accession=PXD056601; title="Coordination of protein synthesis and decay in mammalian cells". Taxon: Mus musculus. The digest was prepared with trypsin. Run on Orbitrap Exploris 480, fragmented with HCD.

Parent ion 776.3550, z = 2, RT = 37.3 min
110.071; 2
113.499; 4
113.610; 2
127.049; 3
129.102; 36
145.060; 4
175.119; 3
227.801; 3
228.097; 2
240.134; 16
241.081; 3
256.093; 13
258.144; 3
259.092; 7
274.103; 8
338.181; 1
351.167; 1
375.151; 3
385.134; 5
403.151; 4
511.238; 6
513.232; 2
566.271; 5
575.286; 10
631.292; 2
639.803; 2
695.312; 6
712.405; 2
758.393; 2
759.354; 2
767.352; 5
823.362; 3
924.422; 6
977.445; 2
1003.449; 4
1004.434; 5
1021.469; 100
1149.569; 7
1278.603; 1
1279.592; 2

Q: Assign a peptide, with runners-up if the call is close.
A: GSEEKPTQENNYR
Estimated probability: 99%

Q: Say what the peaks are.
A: b2-H2O at 127.049 | b2 at 145.060 | y1 at 175.119 | int(EK-H2O) at 240.134 | int(EE-H2O) at 241.081 | b3-H2O at 256.093 | int(EK) at 258.144 | int(EE) at 259.092 | b3 at 274.103 | y2 at 338.181 | a4 at 375.151 | b4-H2O at 385.134 | b4 at 403.151 | y8++ at 511.238 | b5-H2O at 513.232 | y4 at 566.271 | y9++ at 575.286 | y10-NH3++ at 631.292 | y10++ at 639.803 | y5 at 695.312 | p-H2O++ at 767.352 | y6 at 823.362 | y7 at 924.422 | y8-H2O at 1003.449 | y8-NH3 at 1004.434 | y8 at 1021.469 | y9 at 1149.569 | y10 at 1278.603

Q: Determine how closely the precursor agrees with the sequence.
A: Compared with the calculated m/z (776.3553), the error amounts to -0.4 ppm.